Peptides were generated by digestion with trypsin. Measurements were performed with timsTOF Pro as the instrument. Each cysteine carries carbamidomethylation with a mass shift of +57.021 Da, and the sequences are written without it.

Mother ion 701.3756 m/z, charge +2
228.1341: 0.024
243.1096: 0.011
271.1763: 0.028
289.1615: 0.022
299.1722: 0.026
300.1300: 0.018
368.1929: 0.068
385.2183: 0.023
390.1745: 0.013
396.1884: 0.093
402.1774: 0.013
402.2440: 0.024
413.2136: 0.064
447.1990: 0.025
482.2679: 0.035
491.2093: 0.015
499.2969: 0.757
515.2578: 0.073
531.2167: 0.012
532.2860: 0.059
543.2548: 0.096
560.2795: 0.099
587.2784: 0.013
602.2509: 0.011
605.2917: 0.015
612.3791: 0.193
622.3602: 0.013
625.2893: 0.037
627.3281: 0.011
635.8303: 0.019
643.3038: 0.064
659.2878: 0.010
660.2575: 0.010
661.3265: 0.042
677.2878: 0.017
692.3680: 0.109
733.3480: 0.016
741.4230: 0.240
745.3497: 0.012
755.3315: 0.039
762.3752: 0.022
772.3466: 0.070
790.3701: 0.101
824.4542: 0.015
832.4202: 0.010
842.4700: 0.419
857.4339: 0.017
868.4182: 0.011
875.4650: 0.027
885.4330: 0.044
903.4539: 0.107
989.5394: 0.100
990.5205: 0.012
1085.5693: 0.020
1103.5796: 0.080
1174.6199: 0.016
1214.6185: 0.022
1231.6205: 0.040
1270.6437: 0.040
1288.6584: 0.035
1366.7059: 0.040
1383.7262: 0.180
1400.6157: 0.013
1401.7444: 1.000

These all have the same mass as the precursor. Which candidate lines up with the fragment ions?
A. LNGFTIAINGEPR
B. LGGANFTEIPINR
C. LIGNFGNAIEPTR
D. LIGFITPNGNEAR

Option B. Compare the matched b and y ions: 3 for A, 17 for B, 2 for C and 1 for D.

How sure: almost certain
Marked peaks: 289.1615 = y2 | 402.2440 = y3 | 499.2969 = y4 | 612.3791 = y5 | 741.4230 = y6 | 842.4700 = y7 | 989.5394 = y8 | 1103.5796 = y9 | 1174.6199 = y10 | 1288.6584 = y12 | 228.1341 = b3 | 299.1722 = b4 | 413.2136 = b5 | 560.2795 = b6 | 661.3265 = b7 | 790.3701 = b8 | 903.4539 = b9 | 385.2183 = y3-NH3 | 482.2679 = y4-NH3 | 824.4542 = y7-H2O | 1085.5693 = y9-H2O | 1214.6185 = y11-NH3 | 1270.6437 = y12-H2O | 635.8303 = y12-H2O 2+ | 396.1884 = b5-NH3 | 543.2548 = b6-NH3 | 271.1763 = a4 | 532.2860 = a6 | 762.3752 = a8 | 875.4650 = a9 | 692.3680 = precursor-H2O 2+ | 1401.7444 = precursor | 243.1096 = GAN internal | 300.1300 = GGAN internal | 390.1745 = GANF internal